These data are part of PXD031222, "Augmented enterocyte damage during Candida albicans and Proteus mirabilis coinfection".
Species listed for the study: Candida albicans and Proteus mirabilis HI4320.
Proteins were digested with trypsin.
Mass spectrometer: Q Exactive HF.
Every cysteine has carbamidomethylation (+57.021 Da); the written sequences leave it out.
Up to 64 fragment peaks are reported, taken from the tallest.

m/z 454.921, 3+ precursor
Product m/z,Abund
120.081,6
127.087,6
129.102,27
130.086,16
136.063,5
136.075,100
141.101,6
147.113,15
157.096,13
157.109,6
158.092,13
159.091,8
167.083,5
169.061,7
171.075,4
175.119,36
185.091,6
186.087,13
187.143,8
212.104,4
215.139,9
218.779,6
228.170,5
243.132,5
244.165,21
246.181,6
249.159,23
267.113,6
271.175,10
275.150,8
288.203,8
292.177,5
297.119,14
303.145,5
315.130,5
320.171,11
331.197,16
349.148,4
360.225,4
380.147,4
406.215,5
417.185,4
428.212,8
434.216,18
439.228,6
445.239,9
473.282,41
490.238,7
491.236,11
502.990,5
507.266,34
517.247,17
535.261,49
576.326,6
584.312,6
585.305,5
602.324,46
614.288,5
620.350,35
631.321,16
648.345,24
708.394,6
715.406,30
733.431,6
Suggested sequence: RYNTLIEGQLR
Probability: 99%
Modifications: none; Elemental formula: C59H99N19O18; Calculated mass: 1361.7415 Da; Backbone bonds with an ion: 8 of 10; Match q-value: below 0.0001; Order not shown by the fragments: R1-Y2, G8-Q9
Labelled peaks: y(1) at 175.119 | y(2) at 288.203 | y(4) at 473.282 | y(5) at 602.324 | y(6) at 715.406 | b(2) at 320.171 | b(3) at 434.216 | b(4) at 535.261 | b(5) at 648.345 | y(1)-H2O at 157.109 | y(1)-NH3 at 158.092 | y(2)-NH3 at 271.175 | y(5)-H2O at 584.312 | b(2)-NH3 at 303.145 | b(3)-NH3 at 417.185 | b(4)-H2O at 517.247 | b(5)-NH3 at 631.321 | a(2) at 292.177 | a(3) at 406.215 | a(4) at 507.266 | a(5) at 620.350 | int GQ at 186.087 | int TL-CO at 187.143 | int TL at 215.139 | int IE at 243.132 | int EGQ-H2O at 297.119 | int EGQ at 315.130 | int IEGQ at 428.212 | imm. Y at 136.075